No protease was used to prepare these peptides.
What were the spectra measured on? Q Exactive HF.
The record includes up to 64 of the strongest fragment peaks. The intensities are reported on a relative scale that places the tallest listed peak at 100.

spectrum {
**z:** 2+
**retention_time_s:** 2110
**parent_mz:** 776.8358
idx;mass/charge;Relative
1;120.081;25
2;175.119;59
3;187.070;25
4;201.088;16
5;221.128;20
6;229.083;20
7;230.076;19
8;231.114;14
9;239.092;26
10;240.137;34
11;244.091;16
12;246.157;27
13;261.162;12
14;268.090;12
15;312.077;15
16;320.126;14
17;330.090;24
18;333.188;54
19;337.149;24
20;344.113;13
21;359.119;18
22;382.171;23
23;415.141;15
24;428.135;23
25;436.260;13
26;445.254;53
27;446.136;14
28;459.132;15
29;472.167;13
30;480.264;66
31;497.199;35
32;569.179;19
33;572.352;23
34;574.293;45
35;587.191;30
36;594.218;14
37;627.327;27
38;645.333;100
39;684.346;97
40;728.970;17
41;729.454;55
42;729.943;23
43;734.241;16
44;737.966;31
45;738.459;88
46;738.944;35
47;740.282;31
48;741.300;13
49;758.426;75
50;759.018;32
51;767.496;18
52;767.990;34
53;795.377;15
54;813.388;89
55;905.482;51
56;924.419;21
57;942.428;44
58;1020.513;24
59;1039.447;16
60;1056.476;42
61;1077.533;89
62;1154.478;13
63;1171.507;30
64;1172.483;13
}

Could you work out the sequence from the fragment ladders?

Precursor m/z 776.8358 at 2+ works out to 1551.657 Da neutral mass.

y ladder (C-terminus first), start = water + proton (19.018):
y1 175.119: +156.101 = R
y2 246.157: +71.038 = A
y3 333.188: +87.031 = S
y4 480.264: +147.076 = F
y5 627.327: +147.063 = F
y6 684.346: +57.019 = G
y7 813.388: +129.042 = E
y8 942.428: +129.040 = E
y9 1056.476: +114.048 = N
y10 1171.507: +115.031 = D
Gap between the last y ion and the whole peptide (MH+): 381.16 = a stretch of undetermined residues

b ladder from the N-terminus, baseline proton = 1.007:
b(n) 382.171: +381.164 = a stretch of undetermined residues
b(n) 497.199: +115.028 = D
b(n) 740.282: +243.083 = a gap that may be D + Q, or E + N, or G + W (this step gives no order)

So far the sequence reads (381.164 Da)DNEEGFFSAR, with masses in place of the unread parts.

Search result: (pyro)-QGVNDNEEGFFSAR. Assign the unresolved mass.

381.164 Da is (pyro)-QGVN, whose residues add up to 381.165.
Calculated mass 1551.659 Da; observed 1551.657 Da.

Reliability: firm
Interpreted peaks: {"175.119": "y1", "246.157": "y2", "333.188": "y3", "480.264": "y4", "627.327": "y5", "684.346": "y6", "813.388": "y7", "942.428": "y8", "1056.476": "y9", "1171.507": "y10", "382.171": "b4", "497.199": "b5", "740.282": "b7", "795.377": "y7-H2O", "924.419": "y8-H2O", "1039.447": "y9-NH3", "1154.478": "y10-NH3", "594.218": "b6-NH3", "240.137": "a3", "359.119": "int DNE", "120.081": "imm F"}